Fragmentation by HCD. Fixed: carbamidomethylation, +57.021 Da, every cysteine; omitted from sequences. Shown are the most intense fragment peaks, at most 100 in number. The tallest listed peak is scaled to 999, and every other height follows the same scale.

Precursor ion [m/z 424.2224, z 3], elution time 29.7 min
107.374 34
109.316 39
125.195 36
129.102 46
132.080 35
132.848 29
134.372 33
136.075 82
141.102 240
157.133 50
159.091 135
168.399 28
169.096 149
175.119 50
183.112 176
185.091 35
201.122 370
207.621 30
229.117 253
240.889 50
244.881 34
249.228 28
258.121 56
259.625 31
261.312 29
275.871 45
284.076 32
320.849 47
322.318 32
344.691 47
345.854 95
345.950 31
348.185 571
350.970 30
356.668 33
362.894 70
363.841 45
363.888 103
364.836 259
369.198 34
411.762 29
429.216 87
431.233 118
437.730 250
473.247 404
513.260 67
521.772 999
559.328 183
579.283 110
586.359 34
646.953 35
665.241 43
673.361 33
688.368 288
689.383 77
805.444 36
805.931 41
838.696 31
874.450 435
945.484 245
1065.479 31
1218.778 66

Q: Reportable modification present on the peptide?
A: Modifications to report: none.

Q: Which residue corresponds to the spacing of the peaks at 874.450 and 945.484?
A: A residue mass of 71.037, that of alanine (A), matches the observed gap of 71.034.

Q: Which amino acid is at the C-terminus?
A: Arginine, symbol R.

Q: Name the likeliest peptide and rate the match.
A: LDPAWEKQQR
Confidence: 0.99
Alternative assignments: n/a

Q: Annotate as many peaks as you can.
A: 175.119 y1 | 431.233 y3 | 559.328 y4 | 688.368 y5 | 344.691 y5++ | 874.450 y6 | 437.730 y6++ | 945.484 y7 | 473.247 y7++ | 521.772 y8++ | 348.185 y8+++ | 579.283 y9++ | 229.117 b2 | 429.216 y6-NH3++ | 513.260 y8-NH3++ | 201.122 a2 | 141.102 PA-CO internal | 169.096 PA internal | 258.121 AW internal | 159.091 imm W